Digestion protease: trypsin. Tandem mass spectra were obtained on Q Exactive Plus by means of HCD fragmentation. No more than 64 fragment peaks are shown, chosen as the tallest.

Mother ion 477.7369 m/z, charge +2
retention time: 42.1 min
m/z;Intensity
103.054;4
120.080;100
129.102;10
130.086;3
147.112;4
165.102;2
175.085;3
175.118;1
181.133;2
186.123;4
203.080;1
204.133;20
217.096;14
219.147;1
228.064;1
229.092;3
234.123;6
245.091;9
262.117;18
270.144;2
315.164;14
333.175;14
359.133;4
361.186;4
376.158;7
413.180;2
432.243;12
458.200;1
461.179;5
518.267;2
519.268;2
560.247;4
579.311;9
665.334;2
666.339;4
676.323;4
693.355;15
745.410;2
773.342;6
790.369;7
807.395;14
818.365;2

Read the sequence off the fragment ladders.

The precursor at m/z 477.7369, charge 2+, has a neutral mass of 953.459 Da.

For the y series, read from the C-terminus and start from water plus a proton (19.018):
y1 147.112: +128.094 = K
y2 204.133: +57.021 = G
y3 333.175: +129.042 = E
y4 432.243: +99.068 = V
y5 579.311: +147.068 = F
y6 693.355: +114.044 = N
y7 807.395: +114.040 = N
The whole peptide (MH+) lies 147.07 above the last y ion, matching F

b series, read from the N-terminus, beginning at a proton (1.007):
b2 262.117: +261.110 = a gap that could be F + N
b3 376.158: +114.041 = N

The peptide comes out as FNNFVEGK, calculated mass 953.461 Da.

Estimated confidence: secure, 99%
Identified fragments: 147.11 y1; 204.13 y2; 333.18 y3; 432.24 y4; 579.31 y5; 693.36 y6; 807.40 y7; 262.12 b2; 376.16 b3; 129.10 y1-18; 130.09 y1-17; 186.12 y2-18; 315.16 y3-18; 676.32 y6-17; 790.37 y7-17; 245.09 b2-17; 359.13 b3-17; 234.12 a2; 229.09 int. NN; 361.19 int. NFV; 120.08 immonium F